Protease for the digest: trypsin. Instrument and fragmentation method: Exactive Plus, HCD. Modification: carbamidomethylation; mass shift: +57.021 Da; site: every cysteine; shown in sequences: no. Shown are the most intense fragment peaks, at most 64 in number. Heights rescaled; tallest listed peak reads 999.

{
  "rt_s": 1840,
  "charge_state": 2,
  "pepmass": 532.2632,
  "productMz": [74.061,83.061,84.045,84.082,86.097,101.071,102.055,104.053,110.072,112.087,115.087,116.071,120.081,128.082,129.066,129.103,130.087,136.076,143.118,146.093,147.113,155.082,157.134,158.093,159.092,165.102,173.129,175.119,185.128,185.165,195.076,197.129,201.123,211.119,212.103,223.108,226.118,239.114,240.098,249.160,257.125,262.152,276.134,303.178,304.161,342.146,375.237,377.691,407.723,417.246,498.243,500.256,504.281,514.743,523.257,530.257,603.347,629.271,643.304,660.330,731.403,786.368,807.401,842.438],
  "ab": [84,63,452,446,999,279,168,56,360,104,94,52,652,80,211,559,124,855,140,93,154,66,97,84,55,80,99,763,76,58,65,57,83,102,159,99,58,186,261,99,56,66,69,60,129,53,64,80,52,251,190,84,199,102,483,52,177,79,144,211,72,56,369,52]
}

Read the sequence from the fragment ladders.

The precursor appears at m/z 532.2632 with charge 2+; its neutral mass is 1062.512 Da.

y-ion ladder, read starting at the C-terminus, from H2O plus a proton (19.018):
y1 175.119: +156.101 = R
y2 304.161: +129.042 = E
y3 417.246: +113.085 = L/I
y5 660.330: +243.084 = tentatively D + Q, or E + N, or G + W, order unknown
y6 807.401: +147.071 = F
Remaining mass between the last y ion and MH+: 256.12 = maybe Q + Q

These steps get as far as [gap 256.12]F[gap 243.084]LER, leaving the gaps open. Mass does not tell L from I, so L stands for either.

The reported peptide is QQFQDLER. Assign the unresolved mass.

Gap 256.12 -> QQ (256.117)
Gap 243.084 -> QD (243.086)
The peptide's calculated mass is 1062.509 Da.

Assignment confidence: 0.99
Annotation:
175.119  y1
304.161  y2
417.246  y3
660.330  y5
807.401  y6
257.125  b2
158.093  y1-NH3
643.304  y5-NH3
239.114  b2-H2O
240.098  b2-NH3
629.271  b5-H2O
101.071  a1
523.257  parent-H2O²⁺
276.134  int. QF
84.045  imm E-H2O
86.097  imm L/I
102.055  imm E
112.087  imm R-NH3
120.081  imm F